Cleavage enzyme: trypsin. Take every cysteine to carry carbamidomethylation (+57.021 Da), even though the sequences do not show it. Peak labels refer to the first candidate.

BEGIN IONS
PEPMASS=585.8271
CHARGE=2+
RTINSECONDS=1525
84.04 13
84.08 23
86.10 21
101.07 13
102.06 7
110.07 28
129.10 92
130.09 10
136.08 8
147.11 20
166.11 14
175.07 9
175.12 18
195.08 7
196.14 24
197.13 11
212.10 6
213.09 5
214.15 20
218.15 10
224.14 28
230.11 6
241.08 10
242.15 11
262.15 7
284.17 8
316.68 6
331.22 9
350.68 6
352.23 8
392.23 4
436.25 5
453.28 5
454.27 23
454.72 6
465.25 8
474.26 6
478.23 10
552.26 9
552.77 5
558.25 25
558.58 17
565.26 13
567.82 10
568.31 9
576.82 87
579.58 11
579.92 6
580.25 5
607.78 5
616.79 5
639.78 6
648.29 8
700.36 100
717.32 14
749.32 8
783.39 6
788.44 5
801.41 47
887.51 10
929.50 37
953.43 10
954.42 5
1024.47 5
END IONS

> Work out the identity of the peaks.
y1 +R (175.12), y4 +EVA (474.26), y6 +PE (700.36), y6^2+ (350.68), y7 +T (801.41), y8 +K (929.50), y8^2+ (465.25), b2 +QL (242.15), y7-H2O (783.39), b2-H2O (224.14), b3-H2O (352.23), b4-H2O (453.28), b4-NH3 (454.27), a1 (101.07), a2 (214.15), precursor-H2O^2+ (576.82), immonium E-H2O (84.04), immonium K-NH3 (84.08), immonium L/I (86.10), immonium E (102.06)

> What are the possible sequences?
QLKTPEEVAR, 99%